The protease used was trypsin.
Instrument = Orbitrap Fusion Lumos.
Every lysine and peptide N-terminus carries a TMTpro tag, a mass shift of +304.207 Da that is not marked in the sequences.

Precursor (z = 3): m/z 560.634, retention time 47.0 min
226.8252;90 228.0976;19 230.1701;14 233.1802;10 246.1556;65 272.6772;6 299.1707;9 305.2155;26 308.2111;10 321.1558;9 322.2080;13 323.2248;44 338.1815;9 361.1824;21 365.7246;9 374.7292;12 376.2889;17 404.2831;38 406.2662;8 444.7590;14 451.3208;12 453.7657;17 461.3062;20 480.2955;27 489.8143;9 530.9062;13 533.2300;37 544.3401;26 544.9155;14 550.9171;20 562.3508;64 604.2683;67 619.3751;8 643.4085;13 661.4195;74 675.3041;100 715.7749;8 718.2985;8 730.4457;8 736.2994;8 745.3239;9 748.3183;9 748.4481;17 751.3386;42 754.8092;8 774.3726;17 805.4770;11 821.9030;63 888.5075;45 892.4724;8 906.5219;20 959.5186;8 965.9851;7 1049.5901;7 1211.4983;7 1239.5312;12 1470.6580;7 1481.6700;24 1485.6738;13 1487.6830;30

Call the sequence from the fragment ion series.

For precursor m/z 560.634 and charge 3+: neutral mass 1678.880 Da.

Start at 19.018 (water plus a proton) and follow the y series from the C-terminus:
y2 246.1556: +227.1378 = a gap that could be A + R, or L/I + N, or Q + V
y3 361.1824: +115.0268 = D
y5 533.2300: +172.0476 = a gap that could be D + G
y6 604.2683: +71.0383 = A
y7 675.3041: +71.0358 = A
y8 774.3726: +99.0685 = V
Delta (MH+ - last y): 905.51 = a stretch that the mass alone does not identify

b ions read from the N-terminal end; the starting point is a proton (1.007):
b1 404.2831: +403.2758 = V with the terminal +304.21
b2 461.3062: +57.0231 = G
b3 562.3508: +101.0446 = T
b4 661.4195: +99.0687 = V
b5 748.4481: +87.0286 = S
b6 805.4770: +57.0289 = G
b7 906.5219: +101.0449 = T

Reading, N- to C-terminus: VGTVSGTVAA<gap 172.0476>D<gap 227.1378> (unresolved stretches are given as masses).

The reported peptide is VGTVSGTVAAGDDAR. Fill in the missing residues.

GD accounts for the 172.0476 gap (calc. 172.048).
AR accounts for the 227.1378 gap (calc. 227.138).
Peptide mass: 1678.881 Da (calculated).

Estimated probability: 99%
Assigned peaks: 246.1556 (y2) | 299.1707 (int VAAG) | 305.2155 (tag ion) | 361.1824 (y3) | 376.2889 (a1) | 404.2831 (b1) | 461.3062 (b2) | 533.2300 (y5) | 544.3401 (b3-H2O) | 562.3508 (b3) | 604.2683 (y6) | 643.4085 (b4-H2O) | 661.4195 (b4) | 675.3041 (y7) | 730.4457 (b5-H2O) | 748.4481 (b5) | 774.3726 (y8) | 805.4770 (b6) | 888.5075 (b7-H2O) | 906.5219 (b7)